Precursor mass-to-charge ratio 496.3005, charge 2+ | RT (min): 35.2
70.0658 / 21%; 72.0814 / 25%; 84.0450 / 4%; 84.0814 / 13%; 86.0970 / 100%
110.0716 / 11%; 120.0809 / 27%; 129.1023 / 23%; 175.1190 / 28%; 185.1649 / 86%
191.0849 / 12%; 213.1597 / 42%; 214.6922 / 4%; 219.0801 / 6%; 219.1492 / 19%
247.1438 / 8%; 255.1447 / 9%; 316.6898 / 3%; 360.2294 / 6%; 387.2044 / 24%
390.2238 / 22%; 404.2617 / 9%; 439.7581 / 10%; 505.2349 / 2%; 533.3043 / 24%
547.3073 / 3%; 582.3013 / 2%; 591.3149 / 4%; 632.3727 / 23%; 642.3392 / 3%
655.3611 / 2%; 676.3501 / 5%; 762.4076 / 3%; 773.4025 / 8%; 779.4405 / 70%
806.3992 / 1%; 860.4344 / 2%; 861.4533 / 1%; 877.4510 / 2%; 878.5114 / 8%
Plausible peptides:
1. IVFVETKR, near certain, 99%
Mods: none; Formula: C46H78N12O12; Theoretical neutral mass: 990.5862 Da; Precursor mass error: +0.2 ppm; Bond coverage: 6 of 7; Protein: Probable ATP-dependent RNA helicase DDX5 (Ddx5, Q61656); Residues: 345-352; Species: Mus musculus; Peptide ends: one end was not made by the enzyme; Residues the ladder does not order: T6-K7
Assigned peaks: Imm-V 72.0814, Imm-E-H2O 84.0450, Imm-K-NH3 84.0814, Imm-L/I 86.0970, Imm-F 120.0809, y1 175.1190, a2 185.1649, b2 213.1597, int. VF-CO 219.1492, int. VF 247.1438, y5²⁺ 316.6898, b3 360.2294, y6²⁺ 390.2238, y3 404.2617, y7²⁺ 439.7581, y4 533.3043, y5 632.3727, y6-NH3 762.4076, y6 779.4405, y7 878.5114

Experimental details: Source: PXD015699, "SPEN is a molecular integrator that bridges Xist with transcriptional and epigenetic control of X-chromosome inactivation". The sample was taken from Mus musculus. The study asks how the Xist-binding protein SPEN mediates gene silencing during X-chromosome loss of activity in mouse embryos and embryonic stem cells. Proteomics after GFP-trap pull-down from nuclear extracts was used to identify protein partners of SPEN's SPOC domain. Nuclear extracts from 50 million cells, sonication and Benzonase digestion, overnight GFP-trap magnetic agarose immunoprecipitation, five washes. Recorded for this sample: material: nuclear extract; extract: GFP-trap immunoprecipitate. Peptides were generated by digestion with trypsin. Instrument: Q Exactive HF-X (fragmentation by HCD).